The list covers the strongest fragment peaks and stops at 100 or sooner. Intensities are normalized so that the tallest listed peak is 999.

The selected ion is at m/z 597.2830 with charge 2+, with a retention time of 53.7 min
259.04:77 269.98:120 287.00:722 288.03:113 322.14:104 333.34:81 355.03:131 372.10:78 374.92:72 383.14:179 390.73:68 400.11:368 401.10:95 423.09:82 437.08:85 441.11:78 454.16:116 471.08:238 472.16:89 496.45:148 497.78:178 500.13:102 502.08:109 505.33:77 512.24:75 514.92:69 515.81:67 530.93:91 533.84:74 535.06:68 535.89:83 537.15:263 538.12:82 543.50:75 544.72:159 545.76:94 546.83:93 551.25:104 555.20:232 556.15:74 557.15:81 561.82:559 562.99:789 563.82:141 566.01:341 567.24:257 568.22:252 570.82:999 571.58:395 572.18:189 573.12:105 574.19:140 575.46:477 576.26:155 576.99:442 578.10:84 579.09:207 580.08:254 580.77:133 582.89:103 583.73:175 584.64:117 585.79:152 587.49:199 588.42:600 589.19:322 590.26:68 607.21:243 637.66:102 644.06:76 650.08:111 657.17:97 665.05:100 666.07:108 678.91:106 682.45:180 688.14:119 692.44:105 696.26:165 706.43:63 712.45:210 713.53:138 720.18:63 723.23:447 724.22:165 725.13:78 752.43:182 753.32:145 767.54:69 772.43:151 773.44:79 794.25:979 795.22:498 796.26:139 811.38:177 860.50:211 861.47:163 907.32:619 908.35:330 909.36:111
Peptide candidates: {"[Carbamidomethyl]-NDIAWNFEK": "75%", "ND[Carbamidomethyl]IAWNFEK": "10%"}
Observed mass: 1192.551 Da
Ion assignments (best match): b2-NH3 = 269.98 | b2 = 287.00 | a3 = 372.10 | b3-NH3 = 383.14 | b3 = 400.11 | b3 13C = 401.10 | y3 = 423.09 | y7^2 or b4-NH3 = 454.16 | b4 = 471.08 | b4 13C = 472.16 | y4 = 537.15 | y4 13C = 538.12 | precursor-H2O^2 = 588.42 | b5 = 657.17 | y5 = 723.23 | y5 13C = 724.22 | y6 = 794.25 | y6 13C = 795.22 | y7 = 907.32 | y7 13C = 908.35

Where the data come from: Enzyme used for proteolysis: trypsin. Fragmentation type: CID. Fragment masses are of low resolution, good to about 0.5 m/z.